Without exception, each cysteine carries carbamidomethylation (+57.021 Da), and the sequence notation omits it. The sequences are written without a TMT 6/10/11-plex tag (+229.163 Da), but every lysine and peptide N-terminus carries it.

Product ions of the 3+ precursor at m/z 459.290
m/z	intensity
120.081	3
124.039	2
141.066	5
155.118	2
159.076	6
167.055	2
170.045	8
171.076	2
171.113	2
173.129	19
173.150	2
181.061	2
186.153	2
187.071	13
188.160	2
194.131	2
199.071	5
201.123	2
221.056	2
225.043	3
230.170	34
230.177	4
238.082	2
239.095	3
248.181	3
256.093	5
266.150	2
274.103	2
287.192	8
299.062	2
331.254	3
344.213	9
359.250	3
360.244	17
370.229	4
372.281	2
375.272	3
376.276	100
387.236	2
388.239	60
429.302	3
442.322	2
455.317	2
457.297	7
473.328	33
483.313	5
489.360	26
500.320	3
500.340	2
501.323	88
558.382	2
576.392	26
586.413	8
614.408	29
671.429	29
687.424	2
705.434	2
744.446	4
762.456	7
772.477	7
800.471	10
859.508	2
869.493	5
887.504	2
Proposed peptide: GTLLGESLK, probability 99%
Chemical formula: C56[13C]8H112N12[15N]2O18
Calculated mass: 1374.8488 Da
Matched intensity: 87%
Bonds covered: 8 of 8
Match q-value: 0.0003
Protein's organism: Homo sapiens
Observed mass: 1374.848 Da
Fragment matches: 159.076 int GE-CO, 171.113 int LG, 173.129 int SL-CO, 187.071 int GE, 201.123 int SL, 230.170 cleaved tag, 256.093 int GES-H2O, 274.103 int GES, 287.192 b1, 344.213 y4-H2O++, 359.250 y1-NH3, 360.244 a2, 370.229 b2-H2O, 376.276 y1, 388.239 b2, 473.328 a3, 483.313 b3-H2O, 489.360 y2, 501.323 b3, 558.382 y3-H2O, 576.392 y3, 586.413 a4, 614.408 b4, 671.429 b5, 687.424 y4-H2O, 705.434 y4, 744.446 y5-H2O, 762.456 y5, 772.477 a6, 800.471 b6, 859.508 a7, 869.493 b7-H2O, 887.504 b7

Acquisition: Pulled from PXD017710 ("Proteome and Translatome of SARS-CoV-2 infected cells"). The sample is from Homo sapiens. Sample conditions: run type: fraction series; material: cells; fraction: 5. The protein sample was treated with trypsin for digestion. Instrument = Q Exactive HF; fragmentation = HCD.